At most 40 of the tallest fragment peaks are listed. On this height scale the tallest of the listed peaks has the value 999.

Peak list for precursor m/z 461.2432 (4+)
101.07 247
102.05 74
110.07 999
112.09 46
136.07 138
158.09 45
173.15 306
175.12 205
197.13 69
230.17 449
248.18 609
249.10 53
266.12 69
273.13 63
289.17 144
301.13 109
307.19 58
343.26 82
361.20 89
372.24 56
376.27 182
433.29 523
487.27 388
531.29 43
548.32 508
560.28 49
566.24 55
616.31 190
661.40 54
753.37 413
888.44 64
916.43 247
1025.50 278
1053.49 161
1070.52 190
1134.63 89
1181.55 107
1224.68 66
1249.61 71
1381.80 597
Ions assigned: 101.07 [imm. Q], 102.05 [imm. E], 110.07 [imm. H], 136.07 [imm. Y], 230.17 [tag ion], 266.12 [internal HQ], 273.13 [internal HY-CO], 301.13 [internal HY], 372.24 [b2], 376.27 [y1], 433.29 [y2], 487.27 [b3], 531.29 [y3-NH3], 548.32 [y3], 566.24 [internal HYHQ], 616.31 [b4], 661.40 [y4], 753.37 [b5], 888.44 [a6], 916.43 [b6], 1025.50 [a7], 1053.49 [b7], 1181.55 [b8]
Top candidate: [TMT6plex]-AADEHYHQIN[Deamidated]GK[TMT6plex]
Confidence in the match: 0.99
Close rivals: none
Modified residues: a TMT 6/10/11-plex tag on the N-terminus, deamidation on N10 and a TMT 6/10/11-plex tag on K12 | Elemental formula: C75[13C]8H126N20[15N]2O25 | Precursor error: -2.0 ppm | Intensity explained: 66% | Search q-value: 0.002 | From protein: RRM domain-containing protein (NEMVEDRAFT_v1g129799, A7SSE1) | Location: 151-162 | Taxon: Nematostella vectensis | Measured neutral mass: 1840.944 Da | Order taken from the database: A1-A2

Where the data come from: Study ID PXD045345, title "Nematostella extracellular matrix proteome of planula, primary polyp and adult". Sampled organism(s): Nematostella vectensis. Conditions of this sample: material: decellularized mesoglea (extracellular matrix). Proteolysis was carried out with trypsin. The mass spectrometer used for acquisition was Q Exactive.